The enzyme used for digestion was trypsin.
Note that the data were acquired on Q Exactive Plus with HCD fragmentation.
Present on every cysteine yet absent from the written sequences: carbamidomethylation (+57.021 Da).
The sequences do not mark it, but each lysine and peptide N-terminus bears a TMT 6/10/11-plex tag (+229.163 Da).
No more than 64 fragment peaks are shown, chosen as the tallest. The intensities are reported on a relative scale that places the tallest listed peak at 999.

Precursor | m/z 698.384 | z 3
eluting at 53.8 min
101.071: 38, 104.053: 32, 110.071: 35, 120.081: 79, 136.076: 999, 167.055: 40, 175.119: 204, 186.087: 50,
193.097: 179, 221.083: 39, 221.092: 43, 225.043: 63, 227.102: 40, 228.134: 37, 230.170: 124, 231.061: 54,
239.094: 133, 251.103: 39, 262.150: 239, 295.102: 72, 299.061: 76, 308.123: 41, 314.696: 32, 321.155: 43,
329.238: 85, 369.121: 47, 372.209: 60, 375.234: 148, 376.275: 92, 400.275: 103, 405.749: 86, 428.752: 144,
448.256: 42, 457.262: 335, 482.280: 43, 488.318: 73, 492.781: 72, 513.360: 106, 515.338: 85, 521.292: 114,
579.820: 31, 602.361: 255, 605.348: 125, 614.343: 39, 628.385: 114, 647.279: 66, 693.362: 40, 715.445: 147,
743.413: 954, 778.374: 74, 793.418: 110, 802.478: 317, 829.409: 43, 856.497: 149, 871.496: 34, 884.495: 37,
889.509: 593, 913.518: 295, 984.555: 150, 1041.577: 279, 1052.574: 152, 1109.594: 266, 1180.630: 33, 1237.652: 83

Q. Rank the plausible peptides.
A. VALDDLGAGYSSLNLLSR
Posterior probability: 0.99
Next best: n/a

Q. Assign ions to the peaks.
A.
- 136.076: Y immonium
- 175.119: y1
- 186.087: int GAG
- 193.097: int GY-CO
- 221.092: int GY
- 228.134: int LN
- 230.170: whole tag
- 231.061: int DD
- 251.103: int YS
- 262.150: y2
- 308.123: int GYS
- 329.238: b1
- 375.234: y3
- 400.275: b2
- 488.318: y4
- 513.360: b3
- 602.361: y5
- 628.385: b4
- 715.445: y6
- 743.413: b5
- 802.478: y7
- 856.497: b6
- 871.496: y8-H2O
- 889.509: y8
- 913.518: b7
- 984.555: b8
- 1041.577: b9
- 1052.574: y9
- 1109.594: y10
- 1180.630: y11
- 1237.652: y12

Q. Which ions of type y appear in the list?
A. y1, y2, y3, y4, y5, y6, y7, y8, y9, y10, y11 and y12.

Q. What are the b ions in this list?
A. b1, b2, b3, b4, b5, b6, b7, b8 and b9.

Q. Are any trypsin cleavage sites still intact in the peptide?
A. None.

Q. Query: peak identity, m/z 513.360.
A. That peak, m/z 513.360, is b3: the first 3 residues (VAL), charge 1+.